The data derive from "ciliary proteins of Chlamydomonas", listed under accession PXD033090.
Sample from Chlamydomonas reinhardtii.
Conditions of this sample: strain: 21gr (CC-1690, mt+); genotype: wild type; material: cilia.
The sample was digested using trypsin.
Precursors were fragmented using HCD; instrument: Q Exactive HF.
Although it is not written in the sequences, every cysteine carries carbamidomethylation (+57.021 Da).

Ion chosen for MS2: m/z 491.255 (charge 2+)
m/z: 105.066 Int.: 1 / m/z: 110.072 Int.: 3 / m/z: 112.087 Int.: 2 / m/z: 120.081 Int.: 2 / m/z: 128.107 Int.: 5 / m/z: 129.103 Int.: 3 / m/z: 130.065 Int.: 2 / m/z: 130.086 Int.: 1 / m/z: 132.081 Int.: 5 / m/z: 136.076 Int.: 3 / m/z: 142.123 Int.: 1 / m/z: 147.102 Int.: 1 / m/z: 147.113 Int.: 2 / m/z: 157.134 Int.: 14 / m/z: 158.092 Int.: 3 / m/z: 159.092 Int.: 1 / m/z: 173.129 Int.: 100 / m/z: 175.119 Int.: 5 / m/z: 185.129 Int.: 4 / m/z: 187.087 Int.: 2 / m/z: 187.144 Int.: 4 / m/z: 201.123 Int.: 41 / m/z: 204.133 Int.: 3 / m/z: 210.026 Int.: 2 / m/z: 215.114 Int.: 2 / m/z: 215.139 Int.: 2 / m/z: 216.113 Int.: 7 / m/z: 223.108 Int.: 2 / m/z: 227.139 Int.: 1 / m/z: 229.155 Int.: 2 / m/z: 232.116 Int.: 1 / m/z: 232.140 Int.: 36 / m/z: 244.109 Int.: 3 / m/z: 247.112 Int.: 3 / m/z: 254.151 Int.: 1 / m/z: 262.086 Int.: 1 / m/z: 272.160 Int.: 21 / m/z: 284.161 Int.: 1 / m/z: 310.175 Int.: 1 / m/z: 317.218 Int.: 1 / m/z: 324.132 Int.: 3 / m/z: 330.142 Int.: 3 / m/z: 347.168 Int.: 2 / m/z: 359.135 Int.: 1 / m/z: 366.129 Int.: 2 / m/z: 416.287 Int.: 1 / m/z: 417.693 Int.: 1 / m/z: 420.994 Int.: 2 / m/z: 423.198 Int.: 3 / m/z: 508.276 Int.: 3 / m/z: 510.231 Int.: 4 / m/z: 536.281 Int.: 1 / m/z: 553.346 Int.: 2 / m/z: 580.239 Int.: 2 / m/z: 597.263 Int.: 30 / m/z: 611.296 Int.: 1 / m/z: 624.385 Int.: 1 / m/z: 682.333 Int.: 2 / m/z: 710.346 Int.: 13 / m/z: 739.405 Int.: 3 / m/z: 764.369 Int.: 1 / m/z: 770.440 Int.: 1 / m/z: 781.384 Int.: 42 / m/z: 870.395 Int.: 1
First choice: SIAISYDGR, 99%
Modified residues: none
Monoisotopic mass: 980.4927 Da
Matched intensity: 78%
Backbone bonds with an ion: 7 of 8
Source protein: Cilia- and flagella-associated protein 251 (CHLRE_03g185650v5, A0A2K3DY12)
Location: 675-683
Taxon: Chlamydomonas reinhardtii
Precursor neutral mass: 980.495 Da
What each peak is:
m/z: 105.066 Int.: 1 none / m/z: 110.072 Int.: 3 none / m/z: 112.087 Int.: 2 Imm-R-NH3 / m/z: 120.081 Int.: 2 none / m/z: 128.107 Int.: 5 none / m/z: 129.103 Int.: 3 none / m/z: 130.065 Int.: 2 none / m/z: 130.086 Int.: 1 none / m/z: 132.081 Int.: 5 none / m/z: 136.076 Int.: 3 Imm-Y / m/z: 142.123 Int.: 1 none / m/z: 147.102 Int.: 1 none / m/z: 147.113 Int.: 2 none / m/z: 157.134 Int.: 14 int. IA-CO / m/z: 158.092 Int.: 3 y1-NH3 / m/z: 159.092 Int.: 1 none / m/z: 173.129 Int.: 100 a2 / m/z: 175.119 Int.: 5 y1 / m/z: 185.129 Int.: 4 int. IA / m/z: 187.087 Int.: 2 none / m/z: 187.144 Int.: 4 none / m/z: 201.123 Int.: 41 b2 / m/z: 204.133 Int.: 3 none / m/z: 210.026 Int.: 2 none / m/z: 215.114 Int.: 2 y2-NH3 / m/z: 215.139 Int.: 2 none / m/z: 216.113 Int.: 7 none / m/z: 223.108 Int.: 2 none / m/z: 227.139 Int.: 1 none / m/z: 229.155 Int.: 2 none / m/z: 232.116 Int.: 1 none / m/z: 232.140 Int.: 36 y2 / m/z: 244.109 Int.: 3 none / m/z: 247.112 Int.: 3 none / m/z: 254.151 Int.: 1 b3-H2O / m/z: 262.086 Int.: 1 none / m/z: 272.160 Int.: 21 b3 / m/z: 284.161 Int.: 1 none / m/z: 310.175 Int.: 1 none / m/z: 317.218 Int.: 1 none / m/z: 324.132 Int.: 3 none / m/z: 330.142 Int.: 3 y3-NH3 / m/z: 347.168 Int.: 2 y3 / m/z: 359.135 Int.: 1 none / m/z: 366.129 Int.: 2 int. SYD / m/z: 416.287 Int.: 1 none / m/z: 417.693 Int.: 1 none / m/z: 420.994 Int.: 2 none / m/z: 423.198 Int.: 3 none / m/z: 508.276 Int.: 3 none / m/z: 510.231 Int.: 4 y4 / m/z: 536.281 Int.: 1 none / m/z: 553.346 Int.: 2 none / m/z: 580.239 Int.: 2 y5-NH3 / m/z: 597.263 Int.: 30 y5 / m/z: 611.296 Int.: 1 none / m/z: 624.385 Int.: 1 none / m/z: 682.333 Int.: 2 none / m/z: 710.346 Int.: 13 y6 / m/z: 739.405 Int.: 3 none / m/z: 764.369 Int.: 1 none / m/z: 770.440 Int.: 1 none / m/z: 781.384 Int.: 42 y7 / m/z: 870.395 Int.: 1 none